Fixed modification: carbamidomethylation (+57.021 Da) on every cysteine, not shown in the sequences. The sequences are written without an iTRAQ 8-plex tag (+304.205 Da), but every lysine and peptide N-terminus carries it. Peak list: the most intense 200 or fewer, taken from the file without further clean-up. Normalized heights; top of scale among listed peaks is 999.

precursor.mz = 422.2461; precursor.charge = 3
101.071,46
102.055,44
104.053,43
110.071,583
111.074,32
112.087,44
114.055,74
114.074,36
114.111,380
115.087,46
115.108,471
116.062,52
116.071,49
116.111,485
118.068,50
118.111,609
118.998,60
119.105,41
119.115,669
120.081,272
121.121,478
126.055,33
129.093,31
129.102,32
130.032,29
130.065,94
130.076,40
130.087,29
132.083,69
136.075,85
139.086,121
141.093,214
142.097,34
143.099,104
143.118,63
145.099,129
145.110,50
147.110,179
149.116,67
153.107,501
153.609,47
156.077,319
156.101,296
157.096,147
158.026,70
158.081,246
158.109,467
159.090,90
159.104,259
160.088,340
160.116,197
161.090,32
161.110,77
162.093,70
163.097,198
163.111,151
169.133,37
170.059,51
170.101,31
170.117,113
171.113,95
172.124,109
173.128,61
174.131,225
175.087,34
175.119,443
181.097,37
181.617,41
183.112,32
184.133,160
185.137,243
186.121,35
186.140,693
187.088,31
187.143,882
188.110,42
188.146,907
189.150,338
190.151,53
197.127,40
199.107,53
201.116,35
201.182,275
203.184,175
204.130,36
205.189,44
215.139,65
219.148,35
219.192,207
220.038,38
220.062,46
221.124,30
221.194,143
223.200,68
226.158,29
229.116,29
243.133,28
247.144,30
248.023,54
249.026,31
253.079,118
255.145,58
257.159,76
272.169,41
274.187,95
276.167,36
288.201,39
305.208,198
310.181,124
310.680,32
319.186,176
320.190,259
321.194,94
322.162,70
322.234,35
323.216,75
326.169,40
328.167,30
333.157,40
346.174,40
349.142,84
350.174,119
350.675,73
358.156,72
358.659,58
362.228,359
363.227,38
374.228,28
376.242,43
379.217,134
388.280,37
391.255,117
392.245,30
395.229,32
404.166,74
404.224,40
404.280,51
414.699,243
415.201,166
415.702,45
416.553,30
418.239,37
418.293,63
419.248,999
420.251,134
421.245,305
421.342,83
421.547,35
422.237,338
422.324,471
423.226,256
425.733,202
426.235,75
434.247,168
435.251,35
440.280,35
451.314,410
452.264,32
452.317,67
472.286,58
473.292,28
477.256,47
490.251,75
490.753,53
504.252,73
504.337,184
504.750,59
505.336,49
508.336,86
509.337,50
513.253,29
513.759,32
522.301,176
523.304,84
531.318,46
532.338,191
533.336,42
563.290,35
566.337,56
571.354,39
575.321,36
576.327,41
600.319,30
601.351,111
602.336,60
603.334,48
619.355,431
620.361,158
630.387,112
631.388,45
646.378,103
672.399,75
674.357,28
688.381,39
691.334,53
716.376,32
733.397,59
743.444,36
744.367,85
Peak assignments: y1 +R (175.119); y2 +V (274.187); y4 +TF (522.301); y5 +P (619.355); y5^2 (310.181); y6 +N (733.397); b1 +G (362.228); b2 +G (419.248); b3 +I (532.338); b4 +N (646.378); y2-17 (257.159); y3-17 (404.224); y5-18 (601.351); y6-17 (716.376); a2 (391.255); a3 (504.337); PTF-18 internal (328.167); PTF internal (346.174); INPT internal (426.235); imm(R-17) (112.087); tag reporter (114.111); tag reporter (115.108); tag reporter (116.111); tag reporter (118.111); tag reporter (119.105); tag reporter (119.115); tag reporter (121.121); y5^2 13C (310.680); b2 13C (420.251); a3 13C (505.336); y4 13C (523.304); y5 13C (620.361)
Top hit: GGINPTFVR (almost certain, 99%)
Precursor mass error: -6.1 ppm | Backbone bonds with an ion: 7 of 8 | Observed mass: 1263.716 Da | Cleavage: one end was not made by the enzyme

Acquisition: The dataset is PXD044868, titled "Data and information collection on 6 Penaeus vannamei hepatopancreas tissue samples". The sample comes from Penaeus vannamei. The sample: material: hepatopancreas; treatment: white spot syndrome virus infection; time: 12 h post infection. For digestion, trypsin was used. Recorded on Q Exactive HF.